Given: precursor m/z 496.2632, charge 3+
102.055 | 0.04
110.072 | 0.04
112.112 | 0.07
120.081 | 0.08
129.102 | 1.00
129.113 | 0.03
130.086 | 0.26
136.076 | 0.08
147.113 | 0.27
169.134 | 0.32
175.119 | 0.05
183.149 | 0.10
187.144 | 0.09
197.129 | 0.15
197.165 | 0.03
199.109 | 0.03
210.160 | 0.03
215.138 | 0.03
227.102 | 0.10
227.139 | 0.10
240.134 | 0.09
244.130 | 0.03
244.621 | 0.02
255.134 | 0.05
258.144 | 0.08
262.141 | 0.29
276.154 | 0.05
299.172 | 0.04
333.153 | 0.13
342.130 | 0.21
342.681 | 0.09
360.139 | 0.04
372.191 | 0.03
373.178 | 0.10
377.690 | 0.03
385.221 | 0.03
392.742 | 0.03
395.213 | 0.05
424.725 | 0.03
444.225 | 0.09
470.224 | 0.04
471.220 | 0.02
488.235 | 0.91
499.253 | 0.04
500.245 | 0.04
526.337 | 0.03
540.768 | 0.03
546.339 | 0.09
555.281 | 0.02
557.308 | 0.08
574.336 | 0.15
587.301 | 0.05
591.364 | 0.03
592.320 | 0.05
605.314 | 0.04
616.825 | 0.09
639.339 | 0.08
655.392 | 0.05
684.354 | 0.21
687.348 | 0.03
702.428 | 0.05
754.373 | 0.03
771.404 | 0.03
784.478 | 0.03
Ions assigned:
* 147.113 = y(1)
* 276.154 = y(2)
* 605.314 = y(5)
* 424.725 = y(7)++
* 616.825 = y(10)++
* 255.134 = b(2)
* 639.339 = b(5)
* 754.373 = b(6)
* 377.690 = b(6)++
* 499.253 = b(8)++
* 129.102 = y(1)-H2O
* 130.086 = y(1)-NH3
* 258.144 = y(2)-H2O
* 587.301 = y(5)-H2O
* 540.768 = b(9)-H2O++
* 112.112 = a(1)
* 227.139 = a(2)
* 102.055 = imm. E
* 129.113 = imm. R
Possible identities:
  [+26.0157]-LDLRDDKDTIEK (prob. 80%)
Precursor neutral mass: 1485.768 Da

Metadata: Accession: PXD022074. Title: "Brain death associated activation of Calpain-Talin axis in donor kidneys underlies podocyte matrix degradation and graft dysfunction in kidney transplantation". Species: Homo sapiens. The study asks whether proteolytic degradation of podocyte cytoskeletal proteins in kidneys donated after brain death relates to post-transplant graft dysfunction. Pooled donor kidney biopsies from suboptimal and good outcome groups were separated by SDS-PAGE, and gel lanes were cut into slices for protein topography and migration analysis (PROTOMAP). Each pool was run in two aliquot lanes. Sample conditions: run type: fraction series; material: kidney cortex biopsy, pooled; fraction: gel slice 20. The proteins had been digested by trypsin. The data come from Q Exactive HF.